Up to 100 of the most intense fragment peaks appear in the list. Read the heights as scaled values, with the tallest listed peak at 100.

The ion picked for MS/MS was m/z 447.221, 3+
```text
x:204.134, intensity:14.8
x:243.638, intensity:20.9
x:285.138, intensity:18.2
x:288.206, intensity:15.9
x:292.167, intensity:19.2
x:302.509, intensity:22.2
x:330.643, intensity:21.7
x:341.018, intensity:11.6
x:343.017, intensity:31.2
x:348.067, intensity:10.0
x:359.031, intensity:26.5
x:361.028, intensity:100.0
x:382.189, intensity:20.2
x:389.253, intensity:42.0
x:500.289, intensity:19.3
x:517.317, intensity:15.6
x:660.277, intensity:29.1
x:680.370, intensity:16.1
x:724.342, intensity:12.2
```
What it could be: {"PFHYDYQTLR": 0.99}
Formula: C63H86N16O17; Theoretical neutral mass: 1338.6357 Da; Explained intensity: 39%; Protein match: FXYD domain-containing ion transport regulator 6 (FXYD6, Q9H0Q3); Residues: 29-38; Organism: Homo sapiens; Measured neutral mass: 1338.641 Da; Cleavage: one end was not made by the enzyme
Matched peaks:
- y2, 288.206
- b5²⁺, 330.643
- b3, 382.189
- y3, 389.253
- y4-NH3, 500.289
- y4, 517.317
- b5, 660.277
- y5, 680.370

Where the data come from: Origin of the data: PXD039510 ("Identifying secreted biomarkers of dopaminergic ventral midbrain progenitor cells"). Sample species: Homo sapiens. enzyme=trypsin. The fragments were produced by HCD.